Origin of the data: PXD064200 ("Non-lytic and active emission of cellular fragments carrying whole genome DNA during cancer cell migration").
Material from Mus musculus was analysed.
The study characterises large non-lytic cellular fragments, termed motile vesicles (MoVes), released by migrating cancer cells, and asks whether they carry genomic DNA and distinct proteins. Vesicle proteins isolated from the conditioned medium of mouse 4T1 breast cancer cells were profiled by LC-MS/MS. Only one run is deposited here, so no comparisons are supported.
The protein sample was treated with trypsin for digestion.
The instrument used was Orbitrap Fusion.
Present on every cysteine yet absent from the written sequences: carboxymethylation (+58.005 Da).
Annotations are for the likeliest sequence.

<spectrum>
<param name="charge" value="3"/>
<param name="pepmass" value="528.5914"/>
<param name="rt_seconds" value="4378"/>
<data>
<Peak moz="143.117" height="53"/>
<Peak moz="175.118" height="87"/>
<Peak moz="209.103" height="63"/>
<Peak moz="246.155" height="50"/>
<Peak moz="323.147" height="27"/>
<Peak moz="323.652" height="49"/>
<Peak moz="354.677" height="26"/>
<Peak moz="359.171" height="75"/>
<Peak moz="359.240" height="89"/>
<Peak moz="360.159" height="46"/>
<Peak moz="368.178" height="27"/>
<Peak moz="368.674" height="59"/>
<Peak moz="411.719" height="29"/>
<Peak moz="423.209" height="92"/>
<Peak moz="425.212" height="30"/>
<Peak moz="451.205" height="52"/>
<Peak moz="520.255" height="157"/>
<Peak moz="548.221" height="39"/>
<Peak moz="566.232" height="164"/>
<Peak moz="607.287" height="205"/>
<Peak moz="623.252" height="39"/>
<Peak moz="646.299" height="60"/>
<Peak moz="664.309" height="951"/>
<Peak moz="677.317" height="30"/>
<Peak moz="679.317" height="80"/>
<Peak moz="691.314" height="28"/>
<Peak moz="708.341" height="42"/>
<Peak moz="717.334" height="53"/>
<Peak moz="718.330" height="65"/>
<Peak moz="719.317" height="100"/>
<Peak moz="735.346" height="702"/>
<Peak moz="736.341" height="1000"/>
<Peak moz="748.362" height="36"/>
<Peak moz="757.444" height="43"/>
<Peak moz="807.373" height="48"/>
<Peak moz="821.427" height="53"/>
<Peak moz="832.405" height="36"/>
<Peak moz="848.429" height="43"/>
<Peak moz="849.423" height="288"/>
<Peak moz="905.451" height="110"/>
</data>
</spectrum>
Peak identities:
175.12	y1 +R
246.16	y2 +A
359.24	y3 +L
520.26	y4 +C
607.29	y5 +S
664.31	y6 +G
735.35	y7 +A
368.18	y7++
848.43	y8 +L
905.45	y9 +G
209.10	b2 +AH
323.15	b3 +N
451.21	b4 +Q
566.23	b5 +D
679.32	b6 +L
736.34	b7 +G
368.67	b7++
849.42	b8 +L
425.21	b8++
646.30	y6-H2O
323.65	y6-H2O++
717.33	y7-H2O
359.17	y7-H2O++
548.22	b5-H2O
718.33	b7-H2O
719.32	b7-NH3
360.16	b7-NH3++
423.21	a4
708.34	a7
821.43	a8
Proposed sequence: AHNQDLGLAGSCLAR
Probability correct: 99%
Formula: C64H106N22O23S | Precursor error: +0.1 ppm | Cleavages seen: 13 of 14 | Protein match: Collagen alpha-2(IV) chain (Col4a2, P08122) | Location: 1521-1535 | Neutral mass: 1582.752 Da